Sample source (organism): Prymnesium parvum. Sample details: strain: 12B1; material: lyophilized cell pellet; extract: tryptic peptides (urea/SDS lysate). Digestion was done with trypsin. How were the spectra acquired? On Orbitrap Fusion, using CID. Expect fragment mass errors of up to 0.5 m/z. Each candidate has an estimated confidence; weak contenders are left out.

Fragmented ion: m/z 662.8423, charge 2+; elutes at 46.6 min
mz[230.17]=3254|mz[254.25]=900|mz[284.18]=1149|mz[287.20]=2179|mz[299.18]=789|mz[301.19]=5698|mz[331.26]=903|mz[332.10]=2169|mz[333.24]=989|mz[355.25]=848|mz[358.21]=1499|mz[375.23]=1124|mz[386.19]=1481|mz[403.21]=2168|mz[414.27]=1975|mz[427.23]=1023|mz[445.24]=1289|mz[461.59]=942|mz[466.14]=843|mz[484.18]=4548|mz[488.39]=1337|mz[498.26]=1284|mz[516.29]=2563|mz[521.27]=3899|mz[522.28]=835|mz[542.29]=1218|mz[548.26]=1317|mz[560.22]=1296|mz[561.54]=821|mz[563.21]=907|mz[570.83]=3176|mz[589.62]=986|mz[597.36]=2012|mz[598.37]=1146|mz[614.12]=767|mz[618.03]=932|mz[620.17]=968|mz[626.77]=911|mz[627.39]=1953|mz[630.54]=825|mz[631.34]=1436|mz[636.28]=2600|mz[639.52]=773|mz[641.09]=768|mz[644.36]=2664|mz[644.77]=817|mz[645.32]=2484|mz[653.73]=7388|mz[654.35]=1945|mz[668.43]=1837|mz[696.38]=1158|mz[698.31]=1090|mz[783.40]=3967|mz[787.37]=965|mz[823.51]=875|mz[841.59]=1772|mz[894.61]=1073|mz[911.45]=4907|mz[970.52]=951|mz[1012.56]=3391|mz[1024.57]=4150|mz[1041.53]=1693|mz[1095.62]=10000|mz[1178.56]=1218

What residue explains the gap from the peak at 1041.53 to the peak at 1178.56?
The gap comes to 137.03. The residue that fits is histidine (H), residue mass 137.06.

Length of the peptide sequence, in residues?
12 residues.

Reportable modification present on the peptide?
The answer is no.

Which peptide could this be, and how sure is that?
1. TQALQDAIEAHK | very strong

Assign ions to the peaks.
y3 (355.25); y4 (484.18); y5 (597.36); y6 (668.43); y7 (783.40); y8 (911.45); y9 (1024.57); y10 (1095.62); b2 (230.17); b3 (301.19); b4 (414.27); b5 (542.29); b8 (841.59); b9 (970.52); b10 (1041.53); b11 (1178.56); b6-18 (639.52); b8-18 (823.51); a4 (386.19); y2 or b3-17 (284.18); precursor-18^2 (653.73)

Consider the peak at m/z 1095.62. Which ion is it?
Assignment for m/z 1095.62: y10, i.e. the last 10 residues (ALQDAIEAHK), charge 1+.